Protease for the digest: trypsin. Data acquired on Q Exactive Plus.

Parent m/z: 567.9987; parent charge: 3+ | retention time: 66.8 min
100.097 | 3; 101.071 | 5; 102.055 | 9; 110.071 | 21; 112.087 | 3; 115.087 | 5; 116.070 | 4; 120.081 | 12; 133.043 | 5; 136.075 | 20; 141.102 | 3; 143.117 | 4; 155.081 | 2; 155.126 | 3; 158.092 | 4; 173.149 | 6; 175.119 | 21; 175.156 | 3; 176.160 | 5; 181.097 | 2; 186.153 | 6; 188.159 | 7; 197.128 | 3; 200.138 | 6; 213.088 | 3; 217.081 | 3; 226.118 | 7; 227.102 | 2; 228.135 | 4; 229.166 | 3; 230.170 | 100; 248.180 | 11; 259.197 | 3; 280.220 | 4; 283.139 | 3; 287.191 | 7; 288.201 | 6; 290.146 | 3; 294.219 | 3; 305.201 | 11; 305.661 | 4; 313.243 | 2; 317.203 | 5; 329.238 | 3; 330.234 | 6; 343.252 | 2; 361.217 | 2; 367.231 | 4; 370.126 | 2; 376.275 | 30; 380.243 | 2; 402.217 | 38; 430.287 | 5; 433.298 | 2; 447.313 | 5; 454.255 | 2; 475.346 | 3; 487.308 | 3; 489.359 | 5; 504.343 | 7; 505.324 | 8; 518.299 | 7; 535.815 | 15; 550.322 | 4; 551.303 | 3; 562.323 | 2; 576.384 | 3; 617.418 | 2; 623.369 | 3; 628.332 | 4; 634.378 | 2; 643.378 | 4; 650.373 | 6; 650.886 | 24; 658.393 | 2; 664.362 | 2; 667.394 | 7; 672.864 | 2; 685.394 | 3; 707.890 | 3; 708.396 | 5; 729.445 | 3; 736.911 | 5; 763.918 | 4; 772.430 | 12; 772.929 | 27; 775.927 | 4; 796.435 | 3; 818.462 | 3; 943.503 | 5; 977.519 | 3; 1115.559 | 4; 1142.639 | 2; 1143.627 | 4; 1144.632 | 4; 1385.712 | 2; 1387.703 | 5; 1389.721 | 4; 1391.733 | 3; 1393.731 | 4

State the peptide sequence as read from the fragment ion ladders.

The neutral mass is 1700.974 Da for the 3+ precursor at m/z 567.9987.

y ladder (C-terminus first), start = water + proton (19.018):
y1 376.275: +357.257 = K(+229.16)
y2 447.313: +71.038 = A
y3 504.343: +57.030 = G
y4 667.394: +163.051 = Y
y5 796.435: +129.041 = E
y6 943.503: +147.068 = F
Intact peptide (MH+) less the final y ion: 758.48 = unidentified residues

b ladder, starting at 1.007 for a proton, read from the N-terminus:
b1 287.191: +286.184 = G with the terminal +229.16
b2 402.217: +115.026 = a gap consistent with D

The complement of y 943.503 lies 357.27 from b 402.217: K(+229.16)

These steps get as far as (tmt)-G[gap 115.026]K(tmt)FEYGAK(tmt), leaving the gaps open.

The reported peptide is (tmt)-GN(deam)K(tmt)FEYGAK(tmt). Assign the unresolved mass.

115.026 = N(deam) (calculated 115.027)
Its calculated mass is 1700.971 Da, and the precursor gives 1700.974.

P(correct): 0.99
Matched peaks: 230.170: cleaved tag, 402.217: b2, 376.275: y1, 650.886: y7²⁺, 136.075: Imm-Y, 120.081: Imm-F, 102.055: Imm-E, 504.343: y3, 667.394: y4, 518.299: b5²⁺, 287.191: b1, 650.373: y4-NH3, 708.396: y8²⁺, 430.287: y2-NH3, 447.313: y2, 943.503: y6, 628.332: b7²⁺, 259.197: a1, 487.308: y3-NH3, 796.435: y5, 562.323: precursor-NH3³⁺, 380.243: b3²⁺, 634.378: int K(tmt)FE